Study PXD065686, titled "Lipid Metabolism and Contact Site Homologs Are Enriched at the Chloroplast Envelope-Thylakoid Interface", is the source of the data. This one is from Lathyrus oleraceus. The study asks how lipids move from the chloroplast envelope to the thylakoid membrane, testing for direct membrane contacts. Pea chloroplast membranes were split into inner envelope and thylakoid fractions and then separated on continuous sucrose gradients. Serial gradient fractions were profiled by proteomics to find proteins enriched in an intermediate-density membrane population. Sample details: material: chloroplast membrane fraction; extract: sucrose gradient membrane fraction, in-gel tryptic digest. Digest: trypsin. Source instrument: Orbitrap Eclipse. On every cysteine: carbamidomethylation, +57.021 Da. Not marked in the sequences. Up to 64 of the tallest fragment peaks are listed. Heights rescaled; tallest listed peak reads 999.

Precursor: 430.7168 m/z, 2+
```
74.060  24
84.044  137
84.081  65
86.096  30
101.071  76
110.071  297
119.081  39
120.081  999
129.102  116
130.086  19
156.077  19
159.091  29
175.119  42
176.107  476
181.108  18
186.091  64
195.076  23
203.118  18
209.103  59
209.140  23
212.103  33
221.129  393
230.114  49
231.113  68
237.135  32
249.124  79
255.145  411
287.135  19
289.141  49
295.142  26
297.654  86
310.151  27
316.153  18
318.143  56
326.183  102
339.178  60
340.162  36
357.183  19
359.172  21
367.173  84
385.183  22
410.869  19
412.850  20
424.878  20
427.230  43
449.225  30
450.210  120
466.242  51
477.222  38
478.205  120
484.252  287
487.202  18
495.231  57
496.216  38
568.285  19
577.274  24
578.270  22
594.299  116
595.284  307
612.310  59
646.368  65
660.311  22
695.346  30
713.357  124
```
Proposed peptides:
  FTQGTAHV [0.99]
Theoretical neutral mass: 859.4188 Da
Precursor error: +0.3 ppm
Matched intensity: 68%
Cleavages seen: 6 of 7
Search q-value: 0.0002
Protein: Pyruvate dehydrogenase E1 component subunit alpha (KIW84_030066, A0A9D4XM73)
Protein positions: 415-422
Species: Pisum sativum
Ions assigned: y2 = 255.145, y3 = 326.183, y4 = 427.230, y5 = 484.252, y6 = 612.310, y7 = 713.357, y7++ = 357.183, b2 = 249.124, y2-H2O = 237.135, y5-H2O = 466.242, y6-H2O = 594.299, y6-NH3 = 595.284, y6-H2O++ = 297.654, y7-H2O = 695.346, b2-H2O = 231.113, b3-H2O = 359.172, a2 = 221.129, int. AH-CO = 181.108, int. AH = 209.103, int. TQ-H2O = 212.103, int. TQ = 230.114, int. TQG = 287.135, int. TAH = 310.151, int. GTAH = 367.173, immonium T = 74.060, immonium Q-NH3 = 84.044, immonium Q = 101.071, immonium H = 110.071, immonium F = 120.081